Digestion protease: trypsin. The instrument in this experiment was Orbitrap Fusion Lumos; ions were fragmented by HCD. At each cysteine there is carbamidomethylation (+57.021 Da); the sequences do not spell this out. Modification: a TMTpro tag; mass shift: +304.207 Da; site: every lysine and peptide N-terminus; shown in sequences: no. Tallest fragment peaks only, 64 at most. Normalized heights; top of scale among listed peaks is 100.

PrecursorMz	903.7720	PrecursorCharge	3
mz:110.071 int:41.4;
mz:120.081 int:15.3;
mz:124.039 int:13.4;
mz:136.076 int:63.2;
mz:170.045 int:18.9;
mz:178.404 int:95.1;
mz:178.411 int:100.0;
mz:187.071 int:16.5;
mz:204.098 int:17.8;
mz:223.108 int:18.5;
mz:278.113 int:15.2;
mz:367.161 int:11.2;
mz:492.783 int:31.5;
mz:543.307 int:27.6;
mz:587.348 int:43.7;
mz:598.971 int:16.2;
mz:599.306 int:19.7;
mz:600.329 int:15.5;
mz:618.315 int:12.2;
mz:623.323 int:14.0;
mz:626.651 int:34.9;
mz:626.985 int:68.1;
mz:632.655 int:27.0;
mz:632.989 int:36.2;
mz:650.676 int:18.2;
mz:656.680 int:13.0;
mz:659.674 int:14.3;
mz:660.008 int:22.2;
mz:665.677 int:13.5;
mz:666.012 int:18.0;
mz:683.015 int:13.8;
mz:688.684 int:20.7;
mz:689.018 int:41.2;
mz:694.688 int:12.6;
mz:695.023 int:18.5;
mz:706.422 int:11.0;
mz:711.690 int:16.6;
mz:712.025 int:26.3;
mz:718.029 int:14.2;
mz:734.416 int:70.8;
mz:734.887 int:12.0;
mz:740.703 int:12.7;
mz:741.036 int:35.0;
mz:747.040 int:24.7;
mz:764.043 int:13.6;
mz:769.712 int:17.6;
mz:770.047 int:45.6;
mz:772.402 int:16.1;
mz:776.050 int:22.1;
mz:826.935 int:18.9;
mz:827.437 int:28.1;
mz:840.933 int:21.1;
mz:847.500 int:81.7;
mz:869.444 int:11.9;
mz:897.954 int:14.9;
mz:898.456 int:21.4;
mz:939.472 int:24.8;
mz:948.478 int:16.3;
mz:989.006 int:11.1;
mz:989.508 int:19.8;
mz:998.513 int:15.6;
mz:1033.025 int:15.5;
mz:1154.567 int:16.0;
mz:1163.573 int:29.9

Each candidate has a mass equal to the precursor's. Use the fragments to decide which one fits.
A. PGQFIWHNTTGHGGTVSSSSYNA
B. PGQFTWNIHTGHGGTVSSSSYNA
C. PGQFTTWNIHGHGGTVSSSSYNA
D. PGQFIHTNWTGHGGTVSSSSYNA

The peptide is PGQFIHTNWTGHGGTVSSSSYNA (D). Matched b and y ions by option: 10 for A, 9 for B, 9 for C and 13 for D.

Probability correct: 99%
Ion assignments: 110.071 is immonium H, 120.081 is immonium F, 136.076 is immonium Y, 187.071 is y2-17, 204.098 is y2, 367.161 is y3, 492.783 is b6^2+, 543.307 is b7^2+, 587.348 is b3, 600.329 is b8^2+, 706.422 is a4, 734.416 is b4, 734.887 is b10-18^2+, 772.402 is b11^2+, 840.933 is b12^2+, 847.500 is b5, 869.444 is b13^2+, 897.954 is b14^2+, 898.456 is b14^2+ isotope, 939.472 is b15-18^2+, 948.478 is b15^2+, 989.006 is b16-18^2+, 989.508 is b16-17^2+, 1033.025 is b17-17^2+, 1163.573 is b20-17^2+